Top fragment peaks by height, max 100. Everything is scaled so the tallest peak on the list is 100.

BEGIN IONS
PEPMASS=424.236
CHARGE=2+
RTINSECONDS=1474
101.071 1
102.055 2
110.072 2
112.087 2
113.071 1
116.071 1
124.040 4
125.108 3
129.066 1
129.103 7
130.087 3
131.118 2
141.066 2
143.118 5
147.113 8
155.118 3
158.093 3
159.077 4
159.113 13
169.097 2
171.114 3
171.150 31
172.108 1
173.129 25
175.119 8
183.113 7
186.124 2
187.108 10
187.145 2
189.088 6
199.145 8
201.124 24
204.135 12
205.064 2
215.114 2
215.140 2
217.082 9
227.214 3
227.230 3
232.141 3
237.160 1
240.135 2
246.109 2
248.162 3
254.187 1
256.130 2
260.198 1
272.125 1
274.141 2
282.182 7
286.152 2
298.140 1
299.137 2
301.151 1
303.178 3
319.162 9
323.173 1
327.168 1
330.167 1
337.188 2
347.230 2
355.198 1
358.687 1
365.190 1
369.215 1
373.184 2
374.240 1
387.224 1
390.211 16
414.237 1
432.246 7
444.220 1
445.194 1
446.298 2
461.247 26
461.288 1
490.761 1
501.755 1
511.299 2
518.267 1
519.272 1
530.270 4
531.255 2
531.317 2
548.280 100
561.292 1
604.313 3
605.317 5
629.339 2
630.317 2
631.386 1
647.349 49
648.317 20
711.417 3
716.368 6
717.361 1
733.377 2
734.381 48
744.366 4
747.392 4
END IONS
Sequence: LSVSASAGR (confidence 0.99)
Theoretical neutral mass: 846.4559 Da | Matched intensity: 63% | Backbone bonds with an ion: 8 of 8 | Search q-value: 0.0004 | Source protein: Poly(U)-binding-splicing factor PUF60-B (puf60b, Q6IQE0) | Protein positions: 402-410 | Observed mass: 846.457 Da | Order not fixed by the main ion series: none
Peak assignments: 101.071 AG-CO internal; 112.087 Imm-R-NH3; 129.066 AG internal; 141.066 SA-H2O internal; 158.093 y1-NH3; 159.077 SA internal; 159.113 SV-CO internal; 169.097 SV-H2O internal; 173.129 a2; 175.119 y1; 183.113 b2-H2O; 187.108 SV internal; 201.124 b2; 215.114 y2-NH3; 232.141 y2; 246.109 SAS internal; 256.130 SVS-H2O internal; 274.141 SVS internal; 282.182 b3-H2O; 286.152 y3-NH3; 303.178 y3; 358.687 y8-H2O 2+; 369.215 b4-H2O; 373.184 y4-NH3; 387.224 b4; 390.211 y4; 444.220 y5-NH3; 461.247 y5; 530.270 y6-H2O; 531.255 y6-NH3; 548.280 y6; 629.339 y7-H2O; 630.317 y7-NH3; 647.349 y7; 716.368 y8-H2O; 734.381 y8

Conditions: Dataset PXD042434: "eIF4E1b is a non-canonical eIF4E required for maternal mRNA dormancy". The biological material was derived from Danio rerio. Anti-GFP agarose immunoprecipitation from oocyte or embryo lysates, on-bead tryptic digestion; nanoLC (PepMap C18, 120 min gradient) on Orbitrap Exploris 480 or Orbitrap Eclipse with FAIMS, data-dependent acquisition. Proteins were cut into peptides with trypsin. Fragmentation = HCD.